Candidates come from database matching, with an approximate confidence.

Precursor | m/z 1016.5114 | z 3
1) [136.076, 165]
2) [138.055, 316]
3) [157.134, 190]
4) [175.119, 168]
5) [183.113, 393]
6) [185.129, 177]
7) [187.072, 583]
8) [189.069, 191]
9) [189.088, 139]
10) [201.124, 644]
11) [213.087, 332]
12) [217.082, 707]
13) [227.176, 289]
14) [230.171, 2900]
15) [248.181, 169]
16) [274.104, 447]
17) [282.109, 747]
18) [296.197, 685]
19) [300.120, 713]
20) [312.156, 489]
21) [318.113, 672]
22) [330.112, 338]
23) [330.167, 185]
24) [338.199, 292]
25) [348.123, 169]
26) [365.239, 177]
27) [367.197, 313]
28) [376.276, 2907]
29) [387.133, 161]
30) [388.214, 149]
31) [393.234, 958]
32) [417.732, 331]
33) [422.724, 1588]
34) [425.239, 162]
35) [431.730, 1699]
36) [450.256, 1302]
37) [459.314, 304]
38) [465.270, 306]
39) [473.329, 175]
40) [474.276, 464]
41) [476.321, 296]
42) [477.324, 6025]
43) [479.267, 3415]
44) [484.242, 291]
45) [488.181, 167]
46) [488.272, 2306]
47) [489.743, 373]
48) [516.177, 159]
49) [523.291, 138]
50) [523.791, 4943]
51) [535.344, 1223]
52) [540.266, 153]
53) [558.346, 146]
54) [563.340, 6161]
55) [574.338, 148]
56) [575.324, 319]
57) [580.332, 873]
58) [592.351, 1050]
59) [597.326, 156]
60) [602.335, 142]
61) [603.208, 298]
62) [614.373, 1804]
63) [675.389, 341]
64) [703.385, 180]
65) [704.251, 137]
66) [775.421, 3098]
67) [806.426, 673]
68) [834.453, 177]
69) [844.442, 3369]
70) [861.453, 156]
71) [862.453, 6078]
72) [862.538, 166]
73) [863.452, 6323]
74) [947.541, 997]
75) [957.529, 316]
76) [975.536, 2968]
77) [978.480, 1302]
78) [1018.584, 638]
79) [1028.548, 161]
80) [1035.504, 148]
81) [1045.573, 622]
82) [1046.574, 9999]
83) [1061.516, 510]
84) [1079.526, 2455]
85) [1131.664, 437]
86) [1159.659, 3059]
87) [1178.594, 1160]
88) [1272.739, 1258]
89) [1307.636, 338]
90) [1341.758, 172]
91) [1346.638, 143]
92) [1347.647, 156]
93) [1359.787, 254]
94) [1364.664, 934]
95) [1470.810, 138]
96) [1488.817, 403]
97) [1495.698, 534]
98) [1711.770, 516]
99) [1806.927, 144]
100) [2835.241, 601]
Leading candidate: [TMT6plex]-YGLPDSLAILSEMGEVTDGM[Oxidation]MDTK[TMT6plex]
Certainty: 45%
Also possible: [TMT6plex]-YGLPDSLAILSEMGEVTDGMM[Oxidation]DTK[TMT6plex] (prob. 25%); [TMT6plex]-YGLPDSLAILSEM[Oxidation]GEVTDGMMDTK[TMT6plex] (prob. 20%)
Observed mass: 3046.512 Da
Labelled peaks (best match):
b8 1046.574
y6-CH4SO 863.452
b3 563.340
b6 862.453
y2 477.324
b6-H2O 844.442
b5 775.421
b9 1159.659
b7 975.536
y1 376.276
tag ion 230.171
y8-CH4SO 1079.526
b2 450.256
y7-CH4SO 978.480
b10 1272.739
a3 535.344
y9-CH4SO 1178.594
y3 592.351
a7 947.541
b1 393.234
y11-CH4SO 1364.664
int(PDS-H2O) 282.109
int(PDS) 300.120
int(SE) 217.082
y5-CH4SO 806.426
int(EMG) 318.113
int(SL) 201.124
a8 1018.584
int(GE) 187.072
y12-CH4SO 1495.698
y14-CH4SO 1711.770
int(LSE-H2O) 312.156
int(TDG) 274.104
a9 1131.664
b12 1488.817
int(SL-H2O) 183.113
y10-CH4SO 1307.636
int(SEM-H2O) 330.112
int(PD) 213.087
y3-NH3 575.324
b7-H2O 957.529
y2-H2O 459.314
int(PDSLA) 484.242
int(IL) 227.176
b11 1359.787
int(MG) 189.069
int(LA-CO) 157.134
int(LSE) 330.167
int(LA) 185.129
a6 834.453
a1 365.239
b11-H2O 1341.758
int(SEM) 348.123
imm. Y 136.076
int(PDSLAI) 597.326
y3-H2O 574.338
int(SE-CO) 189.088
b12-H2O 1470.810

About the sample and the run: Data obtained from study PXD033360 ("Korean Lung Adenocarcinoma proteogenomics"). The origin of the sample is Homo sapiens. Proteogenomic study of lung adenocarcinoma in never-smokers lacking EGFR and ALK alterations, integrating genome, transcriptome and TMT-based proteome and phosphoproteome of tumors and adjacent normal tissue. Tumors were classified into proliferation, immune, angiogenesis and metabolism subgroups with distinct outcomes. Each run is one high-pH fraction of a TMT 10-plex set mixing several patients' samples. The sample: material: lung tissue; clinical group: never-smoker lung adenocarcinoma without EGFR or ALK alteration; extract: tryptic peptides, high-pH reversed-phase fraction, global proteome; fraction: 19. Proteins were proteolysed with trypsin. Acquired on Q Exactive with HCD.